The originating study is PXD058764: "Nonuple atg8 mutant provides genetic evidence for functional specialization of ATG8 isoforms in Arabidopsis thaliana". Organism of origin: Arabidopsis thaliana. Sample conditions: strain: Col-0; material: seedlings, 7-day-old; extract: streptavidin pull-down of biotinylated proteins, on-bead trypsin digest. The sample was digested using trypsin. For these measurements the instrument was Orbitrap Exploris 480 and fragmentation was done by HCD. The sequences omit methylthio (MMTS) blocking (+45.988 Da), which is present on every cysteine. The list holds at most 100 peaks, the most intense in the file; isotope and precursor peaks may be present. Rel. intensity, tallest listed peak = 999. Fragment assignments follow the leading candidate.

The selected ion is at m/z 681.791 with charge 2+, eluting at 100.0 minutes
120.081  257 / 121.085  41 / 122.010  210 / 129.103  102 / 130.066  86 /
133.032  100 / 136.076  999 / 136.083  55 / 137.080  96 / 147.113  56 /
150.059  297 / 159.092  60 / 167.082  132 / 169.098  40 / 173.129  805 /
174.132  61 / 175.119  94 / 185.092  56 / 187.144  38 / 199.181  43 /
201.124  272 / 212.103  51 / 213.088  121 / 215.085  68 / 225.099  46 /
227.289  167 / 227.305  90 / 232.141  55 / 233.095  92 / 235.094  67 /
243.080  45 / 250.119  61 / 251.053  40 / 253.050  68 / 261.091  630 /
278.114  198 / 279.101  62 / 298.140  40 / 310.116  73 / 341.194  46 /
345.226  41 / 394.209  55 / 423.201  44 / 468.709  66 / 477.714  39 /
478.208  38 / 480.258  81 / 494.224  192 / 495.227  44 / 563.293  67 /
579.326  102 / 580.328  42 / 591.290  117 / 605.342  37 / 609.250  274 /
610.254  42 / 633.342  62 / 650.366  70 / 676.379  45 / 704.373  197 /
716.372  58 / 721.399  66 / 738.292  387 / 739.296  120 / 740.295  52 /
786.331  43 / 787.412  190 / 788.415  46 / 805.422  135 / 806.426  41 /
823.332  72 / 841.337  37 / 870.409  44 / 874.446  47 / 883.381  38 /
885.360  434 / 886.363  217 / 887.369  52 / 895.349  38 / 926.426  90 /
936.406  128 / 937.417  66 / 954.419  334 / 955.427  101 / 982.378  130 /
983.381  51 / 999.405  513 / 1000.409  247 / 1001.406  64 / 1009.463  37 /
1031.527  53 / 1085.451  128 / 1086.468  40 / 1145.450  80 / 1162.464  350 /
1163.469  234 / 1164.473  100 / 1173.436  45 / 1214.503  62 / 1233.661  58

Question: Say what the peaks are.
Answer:
immonium F: 120.081
immonium F+i: 121.085
immonium Y: 136.076
immonium Y+i: 137.080
a(2): 173.129
a(2)+i: 174.132
y(1): 175.119
b(2): 201.124
y(2): 232.141
internal YN-CO: 250.119
internal YN: 278.114
y(3): 345.226
y(4): 494.224
y(4)+i: 495.227
y(5): 609.250
y(5)+i: 610.254
y(6): 738.292
y(6)+i: 739.296
y(6)+2i: 740.295
y(7): 885.360
y(7)+i: 886.363
y(7)+2i: 887.369
y(8)-NH3: 982.378
y(8)-NH3+i: 983.381
y(8): 999.405
y(8)+i: 1000.409
y(8)+2i: 1001.406
y(9)-NH3: 1145.450
y(9): 1162.464
y(9)+i: 1163.469
y(9)+2i: 1164.473

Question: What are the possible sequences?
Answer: SLYNFEDCLGR (90%)